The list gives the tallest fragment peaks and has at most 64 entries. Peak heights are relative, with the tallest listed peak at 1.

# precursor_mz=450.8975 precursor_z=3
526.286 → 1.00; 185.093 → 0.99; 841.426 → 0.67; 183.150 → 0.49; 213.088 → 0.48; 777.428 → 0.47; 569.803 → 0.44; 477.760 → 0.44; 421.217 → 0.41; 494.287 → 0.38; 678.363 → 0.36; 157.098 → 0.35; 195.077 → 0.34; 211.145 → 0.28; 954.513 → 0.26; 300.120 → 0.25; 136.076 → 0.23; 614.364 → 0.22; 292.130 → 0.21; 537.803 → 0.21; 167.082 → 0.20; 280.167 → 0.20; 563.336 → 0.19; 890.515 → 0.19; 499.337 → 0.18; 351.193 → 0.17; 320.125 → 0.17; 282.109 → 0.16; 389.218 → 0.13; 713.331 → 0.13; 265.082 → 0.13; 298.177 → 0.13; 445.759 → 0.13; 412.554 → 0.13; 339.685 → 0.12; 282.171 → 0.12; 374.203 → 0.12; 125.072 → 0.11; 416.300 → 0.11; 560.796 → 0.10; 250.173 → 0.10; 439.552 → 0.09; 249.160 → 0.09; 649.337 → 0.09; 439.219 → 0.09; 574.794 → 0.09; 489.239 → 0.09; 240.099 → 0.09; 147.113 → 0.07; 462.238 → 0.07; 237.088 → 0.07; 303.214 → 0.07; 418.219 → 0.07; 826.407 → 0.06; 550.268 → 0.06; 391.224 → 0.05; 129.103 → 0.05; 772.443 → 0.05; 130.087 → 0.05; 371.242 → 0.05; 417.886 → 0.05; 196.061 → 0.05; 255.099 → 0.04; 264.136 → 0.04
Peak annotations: 526.29 (y8²⁺), 185.09 (a2), 841.43 (y6), 183.15 (int PL-CO), 213.09 (b2), 777.43 (y6-CH4SO), 569.80 (y9²⁺), 477.76 (y7²⁺), 421.22 (y6²⁺), 494.29 (y8-CH4SO²⁺), 678.36 (y5), 195.08 (b2-H2O), 211.15 (int PL), 954.51 (y7), 300.12 (b3), 136.08 (Y immonium), 614.36 (y5-CH4SO), 537.80 (y9-CH4SO²⁺), 280.17 (int SPL-H2O), 563.34 (y4), 890.52 (y7-CH4SO), 499.34 (y4-CH4SO), 351.19 (y8³⁺), 282.11 (b3-H2O), 389.22 (y6-CH4SO²⁺), 298.18 (int SPL), 445.76 (y7-CH4SO²⁺), 412.55 (y10³⁺), 339.69 (y5²⁺), 282.17 (y4²⁺), 416.30 (y3), 560.80 (y9-H2O²⁺), 250.17 (y4-CH4SO²⁺), 489.24 (int PLYD), 147.11 (y1), 303.21 (y2), 129.10 (y1-H2O), 130.09 (y1-NH3)
Call: DPSPLYDM[+15.9949]LRK, 99%
Mods: oxidation on M8
Elemental formula: C59H95N15O19S
Mass error: +4.2 ppm
Share of listed intensity explained: 80%
Backbone bonds with an ion: 10 of 10
Protein: Protein Mdm4 (MDM4, O15151)
Location: 94-104
Protein's organism: Homo sapiens

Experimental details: Organism: Homo sapiens. Digestion enzyme: trypsin. Ion dissociation was performed by HCD.